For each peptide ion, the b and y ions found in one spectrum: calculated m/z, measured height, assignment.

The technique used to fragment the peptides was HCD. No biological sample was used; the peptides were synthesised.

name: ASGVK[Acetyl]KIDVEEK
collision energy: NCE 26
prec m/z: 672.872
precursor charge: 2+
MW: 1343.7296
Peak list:
1198.631 [26] b(11)
1186.668 [9] y(10)
1129.646 [2] y(9)
1069.589 [45] b(10)
1030.578 [59] y(8)
940.546 [16] b(9)
860.472 [56] y(7)
841.478 [44] b(8)
732.377 [41] y(6)
726.451 [20] b(7)
637.354 [55] y(11)++
619.293 [24] y(5)
613.367 [8] b(6)
599.819 [5] b(11)++
593.838 [100] y(10)++
565.327 [17] y(9)++
535.298 [2] b(10)++
515.793 [29] y(8)++
504.266 [45] y(4)
485.272 [27] b(5)
405.198 [16] y(3)
315.166 [16] b(4)
276.155 [56] y(2)
216.098 [8] b(3)
159.076 [5] b(2)
147.113 [32] y(1)
END

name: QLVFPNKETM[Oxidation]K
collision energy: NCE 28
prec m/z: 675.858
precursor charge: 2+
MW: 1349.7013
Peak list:
1109.566 [39] y(9)
1010.498 [62] y(8)
956.520 [4] b(8)
863.429 [100] y(7)
766.376 [7] y(6)
652.333 [4] y(5)
611.829 [7] y(10)++
602.805 [4] b(10)++
555.287 [12] y(9)++
524.238 [5] y(4)
505.752 [20] y(8)++
488.287 [9] b(4)
432.218 [23] y(7)++
395.196 [9] y(3)
341.218 [57] b(3)
294.148 [5] y(2)
242.150 [54] b(2)
147.113 [7] y(1)
END

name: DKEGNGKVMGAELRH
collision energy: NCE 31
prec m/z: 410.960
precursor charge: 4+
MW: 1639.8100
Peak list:
912.472 [4] y(8)
828.421 [2] b(8)
813.404 [22] y(7)
729.353 [7] b(7)
682.363 [89] y(6)
665.327 [3] b(13)++
634.830 [6] y(12)++
625.342 [17] y(5)
608.785 [2] b(12)++
606.319 [4] y(11)++
601.258 [4] b(6)
554.305 [51] y(4)
549.298 [11] y(10)++
544.236 [5] b(5)
520.787 [5] y(9)++
509.268 [4] y(14)+++
508.745 [6] b(10)++
495.921 [4] b(14)+++
466.570 [7] y(13)+++
456.740 [19] y(8)++
430.193 [4] b(4)
425.262 [65] y(3)
423.556 [9] y(12)+++
414.714 [11] b(8)++
407.205 [64] y(7)++
404.549 [3] y(11)+++
373.172 [11] b(3)
366.534 [3] y(10)+++
365.180 [3] b(7)++
347.527 [2] y(9)+++
341.685 [35] y(6)++
313.174 [19] y(5)++
312.178 [30] y(2)
277.656 [12] y(4)++
244.129 [17] b(2)
213.135 [49] y(3)++
156.077 [100] y(1)
END

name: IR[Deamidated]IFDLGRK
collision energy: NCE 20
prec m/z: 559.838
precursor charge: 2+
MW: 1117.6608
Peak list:
848.499 [100] y(7)
735.415 [49] y(6)
646.356 [23] b(5)
588.346 [10] y(5)
503.296 [21] y(8)++
486.785 [5] b(8)++
473.319 [44] y(4)
424.753 [9] y(7)++
384.261 [28] b(3)
360.235 [7] y(3)
271.176 [74] b(2)
147.113 [1] y(1)
END

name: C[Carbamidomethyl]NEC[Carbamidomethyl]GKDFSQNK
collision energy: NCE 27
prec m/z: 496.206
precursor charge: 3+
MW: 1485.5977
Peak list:
923.458 [7] y(8)
864.297 [6] b(7)
738.342 [62] y(6)
663.791 [89] y(11)++
623.315 [29] y(5)
621.176 [6] b(5)
606.769 [100] y(10)++
564.154 [4] b(4)
542.248 [72] y(9)++
476.246 [59] y(4)
462.233 [40] y(8)++
433.722 [11] y(7)++
432.652 [12] b(7)++
404.123 [19] b(3)
389.214 [13] y(3)
275.081 [27] b(2)
261.156 [18] y(2)
147.113 [13] y(1)
END

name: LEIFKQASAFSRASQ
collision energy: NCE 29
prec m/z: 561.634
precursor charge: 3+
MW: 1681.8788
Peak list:
1180.607 [4] y(11)
1052.512 [20] y(10)
988.546 [9] b(9)
924.453 [19] y(9)
917.509 [5] b(8)
853.416 [24] y(8)
830.477 [6] b(7)
785.405 [40] y(14)++
768.912 [5] b(14)++
766.384 [34] y(7)
759.440 [4] b(6)
725.396 [3] b(13)++
720.883 [100] y(13)++
695.347 [59] y(6)
689.878 [3] b(12)++
664.341 [43] y(12)++
631.381 [2] b(5)
590.807 [32] y(11)++
548.279 [45] y(5)
526.760 [1] y(10)++
503.286 [3] b(4)
494.777 [1] b(9)++
461.247 [6] y(4)
459.258 [3] b(8)++
415.742 [2] b(7)++
383.696 [3] y(7)++
380.224 [1] b(6)++
356.218 [9] b(3)
348.177 [15] y(6)++
305.146 [1] y(3)
243.134 [81] b(2)
234.108 [4] y(2)
147.076 [10] y(1)
END

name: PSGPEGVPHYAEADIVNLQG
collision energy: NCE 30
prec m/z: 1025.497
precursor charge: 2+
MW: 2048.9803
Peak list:
1733.813 [3] b(17)
1619.770 [7] b(16)
1520.702 [11] b(15)
1426.696 [4] y(13)
1407.618 [16] b(14)
1292.591 [7] b(13)
1221.553 [7] b(12)
1092.511 [7] b(11)
1021.474 [9] b(10)
923.952 [7] b(18)++
867.410 [27] b(17)++
858.410 [13] b(9)
810.389 [15] b(16)++
760.854 [35] b(15)++
721.352 [3] b(8)
704.312 [100] b(14)++
646.799 [9] b(13)++
624.299 [36] b(7)
611.280 [5] b(12)++
546.759 [2] b(11)++
530.293 [2] y(5)
525.230 [7] b(6)
468.209 [10] b(5)
431.225 [6] y(4)
317.182 [11] y(3)
242.114 [6] b(3)
204.098 [27] y(2)
185.092 [5] b(2)
END

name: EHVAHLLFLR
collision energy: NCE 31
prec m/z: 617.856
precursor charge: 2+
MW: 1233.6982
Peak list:
1060.594 [2] b(9)
968.604 [72] y(8)
869.536 [100] y(7)
800.441 [3] b(7)
798.498 [56] y(6)
687.357 [5] b(6)
661.440 [31] y(5)
574.273 [4] b(5)
553.335 [27] y(9)++
548.355 [19] y(4)
484.806 [11] y(8)++
437.214 [12] b(4)
435.271 [18] y(3)
399.753 [9] y(6)++
366.177 [48] b(3)
344.182 [3] b(6)++
288.203 [6] y(2)
267.109 [78] b(2)
175.119 [25] y(1)
END